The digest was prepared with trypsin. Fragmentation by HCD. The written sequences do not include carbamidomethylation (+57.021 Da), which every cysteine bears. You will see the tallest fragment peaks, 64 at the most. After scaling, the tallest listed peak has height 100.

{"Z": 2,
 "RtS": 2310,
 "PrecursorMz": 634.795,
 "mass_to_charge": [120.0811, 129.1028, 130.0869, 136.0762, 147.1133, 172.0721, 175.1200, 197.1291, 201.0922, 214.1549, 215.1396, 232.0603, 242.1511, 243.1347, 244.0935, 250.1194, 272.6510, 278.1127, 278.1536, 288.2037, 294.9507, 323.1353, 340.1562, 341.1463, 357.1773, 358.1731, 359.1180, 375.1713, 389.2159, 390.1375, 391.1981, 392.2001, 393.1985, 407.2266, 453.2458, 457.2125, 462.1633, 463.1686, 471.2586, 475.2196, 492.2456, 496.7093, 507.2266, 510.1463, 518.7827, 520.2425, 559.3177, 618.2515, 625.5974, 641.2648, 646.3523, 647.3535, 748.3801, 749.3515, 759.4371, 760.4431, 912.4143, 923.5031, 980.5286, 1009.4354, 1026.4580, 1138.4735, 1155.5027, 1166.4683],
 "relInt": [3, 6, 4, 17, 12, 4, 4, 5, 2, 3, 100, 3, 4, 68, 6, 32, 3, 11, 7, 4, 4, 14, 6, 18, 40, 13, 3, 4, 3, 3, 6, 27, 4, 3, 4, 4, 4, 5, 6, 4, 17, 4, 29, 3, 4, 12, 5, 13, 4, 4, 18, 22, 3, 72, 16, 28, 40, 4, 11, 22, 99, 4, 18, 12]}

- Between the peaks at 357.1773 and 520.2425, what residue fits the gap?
  Between the peaks lies a gap of 163.0652, matching tyrosine (Y), for which the residue mass is 163.0633.

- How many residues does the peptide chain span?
  Residue count: 10.

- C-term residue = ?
  That is lysine (K).

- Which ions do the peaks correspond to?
  y1-H2O at 129.1028 | y1-NH3 at 130.0869 | immonium Y at 136.0762 | y1 at 147.1133 | a2 at 215.1396 | b2 at 243.1347 | int(EN) at 244.0935 | int(NY-CO) at 250.1194 | int(NY) at 278.1127 | y2 at 278.1536 | b3 at 357.1773 | int(Q(deam)DN) at 359.1180 | int(NYI) at 391.1981 | y3 at 392.2001 | a4 at 492.2456 | y4 at 507.2266 | b4 at 520.2425 | y5-H2O at 618.2515 | y6 at 749.3515 | y7 at 912.4143 | y8-NH3 at 1009.4354 | y8 at 1026.4580 | y9-NH3 at 1138.4735 | y9 at 1155.5027

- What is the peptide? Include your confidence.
  LENYIQ(deam)DNMK
Estimated confidence: 99%

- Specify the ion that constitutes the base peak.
  At m/z 215.1396 the ion is a2, which denotes the first 2 residues (LE), charge 1+, minus CO.

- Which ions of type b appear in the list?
  b2, b3 and b4.

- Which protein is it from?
  Angiopoietin-2 (ANGPT2, O15123), residues 97 to 106.

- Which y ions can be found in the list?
  y1, y2, y3, y4, y6, y7, y8 and y9.